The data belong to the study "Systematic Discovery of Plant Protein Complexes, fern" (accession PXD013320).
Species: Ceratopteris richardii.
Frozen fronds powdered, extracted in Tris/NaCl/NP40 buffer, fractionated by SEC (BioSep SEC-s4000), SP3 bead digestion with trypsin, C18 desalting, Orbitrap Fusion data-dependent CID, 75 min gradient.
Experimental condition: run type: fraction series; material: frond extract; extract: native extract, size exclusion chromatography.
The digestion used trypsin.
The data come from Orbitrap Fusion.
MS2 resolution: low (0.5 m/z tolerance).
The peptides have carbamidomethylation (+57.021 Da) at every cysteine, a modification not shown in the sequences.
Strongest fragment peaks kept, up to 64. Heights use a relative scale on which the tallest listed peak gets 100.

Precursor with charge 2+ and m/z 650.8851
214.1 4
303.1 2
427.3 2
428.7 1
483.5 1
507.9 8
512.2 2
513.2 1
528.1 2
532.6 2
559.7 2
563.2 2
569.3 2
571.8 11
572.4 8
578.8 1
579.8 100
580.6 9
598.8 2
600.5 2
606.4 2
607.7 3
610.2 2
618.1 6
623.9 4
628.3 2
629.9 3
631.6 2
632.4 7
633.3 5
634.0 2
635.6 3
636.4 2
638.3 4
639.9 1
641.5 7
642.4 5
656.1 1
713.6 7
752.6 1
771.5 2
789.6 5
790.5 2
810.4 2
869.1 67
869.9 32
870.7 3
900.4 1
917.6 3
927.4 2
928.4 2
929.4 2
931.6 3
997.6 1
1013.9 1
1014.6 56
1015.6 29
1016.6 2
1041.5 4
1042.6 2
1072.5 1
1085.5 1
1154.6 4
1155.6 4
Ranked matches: {"SAKPQGPVYLLK": "99%"}
Mods: none; Formula: C61H101N15O16; Theoretical neutral mass: 1299.7551 Da; Explained intensity: 29%; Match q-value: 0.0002; Residues the ladder does not order: S1-A2, G6-P7, V8-L10
Annotated peaks: y5 = 635.6; y7 = 789.6; y8 = 917.6; y9 = 1014.6; y9++ = 507.9; y10++ = 571.8; b5 = 512.2; b10 = 1041.5; b11 = 1154.6; a7 = 638.3; y7 13C = 790.5; y9 13C = 1015.6; b10 13C = 1042.6